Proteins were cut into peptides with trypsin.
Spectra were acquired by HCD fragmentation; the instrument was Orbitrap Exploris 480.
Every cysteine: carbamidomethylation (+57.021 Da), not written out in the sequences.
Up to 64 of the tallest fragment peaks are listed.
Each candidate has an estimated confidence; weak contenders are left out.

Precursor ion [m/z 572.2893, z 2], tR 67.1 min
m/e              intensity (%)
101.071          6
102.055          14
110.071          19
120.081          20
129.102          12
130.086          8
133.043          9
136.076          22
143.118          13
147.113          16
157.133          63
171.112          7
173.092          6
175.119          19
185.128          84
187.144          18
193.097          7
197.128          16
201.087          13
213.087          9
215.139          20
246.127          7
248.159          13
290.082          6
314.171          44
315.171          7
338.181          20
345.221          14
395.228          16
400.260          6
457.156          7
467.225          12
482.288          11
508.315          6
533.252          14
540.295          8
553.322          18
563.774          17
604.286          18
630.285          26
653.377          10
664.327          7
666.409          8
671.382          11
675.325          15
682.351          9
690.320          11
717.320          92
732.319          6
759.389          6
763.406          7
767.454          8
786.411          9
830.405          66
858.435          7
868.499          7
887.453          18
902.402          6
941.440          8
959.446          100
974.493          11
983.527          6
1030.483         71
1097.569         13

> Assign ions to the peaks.
- y1, 175.119
- y2, 338.181
- y3, 467.225
- y4, 630.285
- y5, 717.320
- y6, 830.405
- y7, 959.446
- y8, 1030.483
- b2, 185.128
- b3, 314.171
- y7-H2O, 941.440
- a2, 157.133
- precursor-NH3++, 563.774
- AE-CO internal, 173.092
- AE internal, 201.087
- immonium E, 102.055
- immonium Y, 136.076

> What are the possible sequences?
IAELSYEYR
Match confidence: confident
Not ruled out: none close

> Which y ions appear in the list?
y1, y2, y3, y4, y5, y6, y7 and y8.